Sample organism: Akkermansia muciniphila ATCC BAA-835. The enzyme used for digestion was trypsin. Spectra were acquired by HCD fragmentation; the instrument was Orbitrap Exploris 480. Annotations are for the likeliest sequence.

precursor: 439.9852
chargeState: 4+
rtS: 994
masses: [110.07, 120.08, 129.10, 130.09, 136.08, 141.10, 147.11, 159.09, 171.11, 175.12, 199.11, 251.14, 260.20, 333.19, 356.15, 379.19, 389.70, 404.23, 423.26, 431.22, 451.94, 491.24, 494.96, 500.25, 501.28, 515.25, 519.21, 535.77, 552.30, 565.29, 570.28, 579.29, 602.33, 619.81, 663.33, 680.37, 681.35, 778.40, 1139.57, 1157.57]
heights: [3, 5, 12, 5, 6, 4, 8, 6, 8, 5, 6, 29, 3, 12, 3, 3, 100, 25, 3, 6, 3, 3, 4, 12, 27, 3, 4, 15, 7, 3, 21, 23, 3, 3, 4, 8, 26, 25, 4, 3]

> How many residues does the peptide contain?
17 residues.

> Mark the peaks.
110.07 = immonium H | 120.08 = immonium F | 175.12 = y1 | 251.14 = y5++ | 333.19 = y3 | 379.19 = b7++ | 404.23 = y4 | 500.25 = b9++ | 501.28 = y5 | 535.77 = b10++ | 570.28 = b11-H2O++ | 579.29 = b11++ | 619.81 = b12-H2O++ | 1139.57 = b11-H2O | 1157.57 = b11

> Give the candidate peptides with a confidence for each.
TGGFHTRIEASVPAGTR (0.99)

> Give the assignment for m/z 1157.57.
The peak at m/z 1157.57 belongs to b11, i.e. the first 11 residues (TGGFHTRIEAS), charge 1+.

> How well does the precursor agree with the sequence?
The calculated m/z comes out at 439.9827, for an error of +5.7 ppm.